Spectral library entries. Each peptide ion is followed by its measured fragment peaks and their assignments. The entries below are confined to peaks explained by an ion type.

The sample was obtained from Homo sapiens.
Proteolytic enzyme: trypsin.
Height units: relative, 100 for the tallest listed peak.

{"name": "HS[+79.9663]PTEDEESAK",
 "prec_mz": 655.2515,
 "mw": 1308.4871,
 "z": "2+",
 "peakList": [[277.070,12,"a2+"],[305.064,26,"b2+"],[545.261,7,"y5-H2O+"],[606.262,100,"precursor-H3PO4++"],[632.209,12,"b5+"],[646.253,43,"precursor-H2O++"],[678.296,8,"y6+"],[747.235,23,"b6+"],[987.430,9,"y9-H2O+"],[1005.437,20,"y9+"],[1074.349,6,"b9-H2O+"],[1074.468,6,"y10-H3PO4+"],[1163.397,11,"b10+"]]}
Match confidence: 0.99